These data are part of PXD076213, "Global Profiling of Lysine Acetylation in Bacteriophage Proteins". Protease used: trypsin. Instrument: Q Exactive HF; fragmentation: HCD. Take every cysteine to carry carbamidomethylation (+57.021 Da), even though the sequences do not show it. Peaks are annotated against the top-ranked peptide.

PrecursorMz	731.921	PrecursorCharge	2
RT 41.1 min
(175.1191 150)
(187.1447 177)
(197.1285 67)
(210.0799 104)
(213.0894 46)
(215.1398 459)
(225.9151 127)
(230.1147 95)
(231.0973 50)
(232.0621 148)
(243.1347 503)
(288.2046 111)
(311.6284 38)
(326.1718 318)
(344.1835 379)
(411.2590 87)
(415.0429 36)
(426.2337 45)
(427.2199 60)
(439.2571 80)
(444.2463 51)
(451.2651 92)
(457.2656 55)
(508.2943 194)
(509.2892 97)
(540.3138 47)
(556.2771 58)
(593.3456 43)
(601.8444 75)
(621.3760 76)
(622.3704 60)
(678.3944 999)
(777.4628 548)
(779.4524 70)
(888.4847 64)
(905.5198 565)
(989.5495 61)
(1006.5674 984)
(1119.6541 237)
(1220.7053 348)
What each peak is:
- y1, 175.1191
- y2, 288.2046
- y3, 451.2651
- y4, 508.2943
- y5, 621.3760
- y6, 678.3944
- y7, 777.4628
- y8, 905.5198
- y9, 1006.5674
- y10, 1119.6541
- y11, 1220.7053
- b2, 243.1347
- b3, 344.1835
- b4, 457.2656
- y8-NH3, 888.4847
- y9-NH3, 989.5495
- y11-H2O²⁺, 601.8444
- b3-H2O, 326.1718
- b4-H2O, 439.2571
- a2, 215.1398
- int ET-H2O, 213.0894
- int TQ, 230.1147
- int ET, 231.0973
- int TLTQ, 444.2463
Possible identities:
1. LETLTQVGLGYIR (0.99)
Mods: none; Molecular formula: C66H111N17O20; Theoretical neutral mass: 1461.8191 Da; Explained intensity: 84%; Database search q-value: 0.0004; Neutral mass: 1461.827 Da; Residues whose order the peaks leave open: L1-E2